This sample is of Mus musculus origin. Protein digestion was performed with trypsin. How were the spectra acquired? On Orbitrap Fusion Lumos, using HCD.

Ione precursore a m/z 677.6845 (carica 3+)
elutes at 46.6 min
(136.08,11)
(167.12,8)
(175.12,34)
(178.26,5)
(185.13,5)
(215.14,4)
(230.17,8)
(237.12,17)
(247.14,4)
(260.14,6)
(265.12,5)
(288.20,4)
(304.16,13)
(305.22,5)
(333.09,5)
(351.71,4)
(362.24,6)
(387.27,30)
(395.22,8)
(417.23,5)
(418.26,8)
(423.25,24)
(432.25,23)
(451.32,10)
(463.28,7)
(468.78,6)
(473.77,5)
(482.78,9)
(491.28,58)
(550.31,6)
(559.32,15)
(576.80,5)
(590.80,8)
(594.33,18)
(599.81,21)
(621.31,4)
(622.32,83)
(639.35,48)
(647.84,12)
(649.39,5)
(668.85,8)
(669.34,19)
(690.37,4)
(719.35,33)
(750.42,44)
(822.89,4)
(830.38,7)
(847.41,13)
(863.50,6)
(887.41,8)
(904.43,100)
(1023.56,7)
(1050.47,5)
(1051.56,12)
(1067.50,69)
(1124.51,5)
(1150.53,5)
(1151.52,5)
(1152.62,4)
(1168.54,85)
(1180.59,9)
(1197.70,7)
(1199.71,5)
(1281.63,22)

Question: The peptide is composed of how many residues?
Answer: Length: 15 residues.

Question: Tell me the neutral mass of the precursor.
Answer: First m/z − 1.00728, then × 3: 2030.032 Da.

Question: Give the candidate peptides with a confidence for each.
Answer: GEMK(+304.21)ITYGQC(+57.02)GDVLR
Match confidence: 99%

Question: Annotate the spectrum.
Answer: 136.08 = imm. Y, 175.12 = y1, 215.14 = int. IT, 237.12 = int. TY-CO, 265.12 = int. TY, 288.20 = y2, 305.22 = whole tag, 333.09 = int. C(+57.02)GD, 387.27 = y3, 423.25 = b5-H2O++, 432.25 = b5++, 473.77 = b6-H2O++, 482.78 = b6++, 559.32 = y5, 647.84 = b9-H2O++, 719.35 = y6, 750.42 = b4, 822.89 = b12++, 830.38 = y7-NH3, 847.41 = y7, 863.50 = b5, 887.41 = y8-NH3, 904.43 = y8, 1050.47 = y9-NH3, 1067.50 = y9, 1150.53 = y10-H2O, 1151.52 = y10-NH3, 1168.54 = y10, 1281.63 = y11